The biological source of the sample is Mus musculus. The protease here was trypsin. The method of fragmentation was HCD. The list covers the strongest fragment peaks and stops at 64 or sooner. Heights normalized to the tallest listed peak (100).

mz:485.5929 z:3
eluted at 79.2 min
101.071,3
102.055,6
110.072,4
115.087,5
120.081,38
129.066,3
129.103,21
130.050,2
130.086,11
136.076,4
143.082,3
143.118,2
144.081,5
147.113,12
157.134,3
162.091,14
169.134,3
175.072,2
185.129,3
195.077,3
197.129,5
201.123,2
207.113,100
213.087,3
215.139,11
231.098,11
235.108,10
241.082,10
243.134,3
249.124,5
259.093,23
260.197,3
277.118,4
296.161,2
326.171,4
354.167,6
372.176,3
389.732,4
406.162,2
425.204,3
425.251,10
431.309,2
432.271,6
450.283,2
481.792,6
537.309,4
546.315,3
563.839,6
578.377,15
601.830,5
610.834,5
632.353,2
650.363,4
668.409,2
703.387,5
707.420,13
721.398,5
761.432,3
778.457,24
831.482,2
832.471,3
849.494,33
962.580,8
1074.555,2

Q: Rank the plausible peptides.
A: SFEEIAAEFRKK, high

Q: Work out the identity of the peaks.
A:
| m/z | ion |
|---|---|
| 102.055 | imm(E) |
| 115.087 | internal-AA-CO |
| 120.081 | imm(F) |
| 129.103 | y1-H2O |
| 130.086 | y1-NH3 |
| 143.082 | internal-AA |
| 147.113 | y1 |
| 157.134 | internal-IA-CO |
| 185.129 | internal-IA |
| 207.113 | a2 |
| 215.139 | internal-EI-CO |
| 231.098 | internal-EE-CO |
| 235.108 | b2 |
| 241.082 | internal-EE-H2O |
| 243.134 | internal-EI |
| 249.124 | internal-FE-CO |
| 259.093 | internal-EE |
| 277.118 | internal-FE |
| 354.167 | internal-EEI-H2O |
| 372.176 | internal-EEI |
| 389.732 | y6²⁺ |
| 406.162 | internal-FEE |
| 425.251 | y7²⁺ |
| 431.309 | y3 |
| 432.271 | internal-FRK |
| 481.792 | y8²⁺ |
| 537.309 | y9-H2O²⁺ |
| 546.315 | y9²⁺ |
| 578.377 | y4 |
| 601.830 | y10-H2O²⁺ |
| 610.834 | y10²⁺ |
| 707.420 | y5 |
| 761.432 | y6-NH3 |
| 778.457 | y6 |
| 831.482 | y7-H2O |
| 832.471 | y7-NH3 |
| 849.494 | y7 |
| 962.580 | y8 |

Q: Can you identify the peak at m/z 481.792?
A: m/z 481.792 is y8²⁺: the last 8 residues (IAAEFRKK), charge 2+.